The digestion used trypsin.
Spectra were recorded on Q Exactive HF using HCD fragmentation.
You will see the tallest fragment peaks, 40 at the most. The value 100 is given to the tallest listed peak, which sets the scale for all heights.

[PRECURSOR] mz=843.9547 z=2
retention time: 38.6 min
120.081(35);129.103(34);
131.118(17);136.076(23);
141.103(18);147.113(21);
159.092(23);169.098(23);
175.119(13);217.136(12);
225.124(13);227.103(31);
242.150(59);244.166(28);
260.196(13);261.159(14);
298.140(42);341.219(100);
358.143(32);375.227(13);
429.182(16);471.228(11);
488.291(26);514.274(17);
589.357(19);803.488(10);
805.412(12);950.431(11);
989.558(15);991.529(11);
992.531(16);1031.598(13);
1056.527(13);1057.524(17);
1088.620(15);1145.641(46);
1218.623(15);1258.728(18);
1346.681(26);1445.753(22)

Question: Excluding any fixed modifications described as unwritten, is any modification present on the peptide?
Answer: No.

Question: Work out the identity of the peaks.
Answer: 120.081 -> imm. F, 129.103 -> y1-H2O, 141.103 -> a2, 147.113 -> y1, 169.098 -> b2, 227.103 -> internal PE, 244.166 -> y2, 261.159 -> internal FI, 298.140 -> b3, 341.219 -> y3, 358.143 -> internal PEM, 429.182 -> b4, 471.228 -> internal PEML, 488.291 -> y4, 1031.598 -> y9, 1088.620 -> y10, 1145.641 -> y11, 1258.728 -> y12, 1346.681 -> b13

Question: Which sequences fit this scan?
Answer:
1. APEMLGGPSVFIFPPK (firm)

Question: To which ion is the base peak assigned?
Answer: The ion at m/z 341.219 is y3, corresponding to the last 3 residues (PPK), charge 1+.